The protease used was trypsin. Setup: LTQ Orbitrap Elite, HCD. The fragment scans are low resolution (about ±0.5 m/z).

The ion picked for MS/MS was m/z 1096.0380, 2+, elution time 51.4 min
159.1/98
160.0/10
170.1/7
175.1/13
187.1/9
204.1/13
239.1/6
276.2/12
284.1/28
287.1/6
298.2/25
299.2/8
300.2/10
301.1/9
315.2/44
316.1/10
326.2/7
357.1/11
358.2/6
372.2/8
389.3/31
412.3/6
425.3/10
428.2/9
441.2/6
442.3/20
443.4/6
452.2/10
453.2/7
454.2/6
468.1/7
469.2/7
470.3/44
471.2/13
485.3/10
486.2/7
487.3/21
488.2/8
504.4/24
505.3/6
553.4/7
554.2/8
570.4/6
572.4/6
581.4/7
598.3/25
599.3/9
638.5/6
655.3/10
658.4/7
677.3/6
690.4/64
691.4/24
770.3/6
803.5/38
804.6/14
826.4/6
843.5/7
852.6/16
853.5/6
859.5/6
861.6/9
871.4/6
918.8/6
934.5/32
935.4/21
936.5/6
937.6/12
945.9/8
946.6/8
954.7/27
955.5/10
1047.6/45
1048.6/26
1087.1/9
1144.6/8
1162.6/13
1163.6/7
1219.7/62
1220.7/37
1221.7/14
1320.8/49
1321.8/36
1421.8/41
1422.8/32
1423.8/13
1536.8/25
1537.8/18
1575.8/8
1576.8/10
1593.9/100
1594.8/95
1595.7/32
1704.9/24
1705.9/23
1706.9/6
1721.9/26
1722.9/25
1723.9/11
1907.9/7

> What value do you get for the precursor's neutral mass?
Result 2190.061 Da; calc: (m/z − 1.00728) × 2.

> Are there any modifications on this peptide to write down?
Nope.

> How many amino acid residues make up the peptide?
20 residues.

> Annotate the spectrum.
imm W 159.1; y1+ 175.1; y2+ 276.2; b3+ 284.1; y3+ 389.3; a4+ 442.3; b4-H2O+ 452.2; b4+ 470.3; b4+ isotope 471.2; y4-NH3+ 487.3; y4-NH3+ isotope 488.2; y4+ 504.4; y4+ isotope 505.3; a5+ 570.4; b5-NH3+ 581.4; b5+ 598.3; b5+ isotope 599.3; b6-NH3+ 638.5; b6+ 655.3; y6+ 690.4; y6+ isotope 691.4; y7+ 803.5; y7+ isotope 804.6; a8+ 843.5; y16-H2O++ 852.6; y16++ 861.6; b8+ 871.4; y8+ 934.5; y8+ isotope 935.4; y17++ 954.7; y9+ 1047.6; y9+ isotope 1048.6; prec-H2O++ 1087.1; y10+ 1162.6; y10+ isotope 1163.6; y11+ 1219.7; y11+ isotope 1220.7; y12+ 1320.8; y12+ isotope 1321.8; y13+ 1421.8; y13+ isotope 1422.8; y14+ 1536.8; y14+ isotope 1537.8; y15-H2O+ 1575.8; y15-NH3+ 1576.8; y15+ 1593.9; y15+ isotope 1594.8; y16-NH3+ 1704.9; y16-NH3+ isotope 1705.9; y16+ 1721.9; y16+ isotope 1722.9; y17+ 1907.9

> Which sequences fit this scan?
LGIWQGDTTGDLMLGEDLTR (99%)

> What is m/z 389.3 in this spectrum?
m/z 389.3: y3+, the last 3 residues (LTR), charge 1+.

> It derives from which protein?
SLH domain-containing protein (Ccel_3398, B8I1Q1, Ruminiclostridium cellulolyticum), residues 43 to 62.

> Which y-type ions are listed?
y1, y2, y3, y4, y6, y7, y8, y9, y10, y11, y12, y13, y14, y15, y16 and y17.

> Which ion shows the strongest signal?
The annotation at m/z 1593.9 is y15+, which stands for the last 15 residues (GDTTGDLMLGEDLTR), charge 1+.